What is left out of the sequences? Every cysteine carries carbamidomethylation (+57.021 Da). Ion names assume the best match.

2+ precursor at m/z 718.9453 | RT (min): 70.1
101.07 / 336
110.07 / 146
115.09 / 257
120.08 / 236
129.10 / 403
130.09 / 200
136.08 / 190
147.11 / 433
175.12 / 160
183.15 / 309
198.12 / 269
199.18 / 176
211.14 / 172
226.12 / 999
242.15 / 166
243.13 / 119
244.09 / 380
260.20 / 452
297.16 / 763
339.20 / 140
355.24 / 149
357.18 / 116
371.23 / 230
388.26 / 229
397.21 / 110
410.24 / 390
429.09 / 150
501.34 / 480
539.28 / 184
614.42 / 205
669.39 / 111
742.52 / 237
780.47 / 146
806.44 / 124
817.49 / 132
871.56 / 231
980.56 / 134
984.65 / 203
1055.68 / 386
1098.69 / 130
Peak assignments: 147.11 is y1 +K, 260.20 is y2 +L, 388.26 is y3 +Q, 501.34 is y4 +L, 614.42 is y5 +I, 742.52 is y6 +K, 871.56 is y7 +E, 984.65 is y8 +L, 1055.68 is y9 +A, 130.09 is y1-NH3, 371.23 is y3-NH3, 806.44 is b7-NH3, 129.10 is a1, 297.16 is int PQA, 355.24 is int ILQ, 410.24 is int PQAL, 539.28 is int PQALE, 101.07 is imm. Q
Putative peptide: (+43.01)-IPQALEKILQLK [very high, 99%]
Mods: carbamylation on the N-terminus
Monoisotopic mass: 1435.8763 Da
Precursor error: -0.1 ppm
Matched intensity: 54%
Cleavages seen: 9 of 11
Protein: Splicing factor 3B subunit 2 (SF3B2, Q13435)
Protein's organism: Homo sapiens
Stretches of unproven order: I1-Q3

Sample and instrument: Taxonomy: Homo sapiens. The sample: clinical group: histologically normal; time: adult; material: CD4+ T cells; extract: SDS-PAGE gel protein fractionation; method: gel fractionation, LTQ Orbitrap Velos; fraction: 31. Cleavage enzyme: trypsin. Ions fragmented via HCD.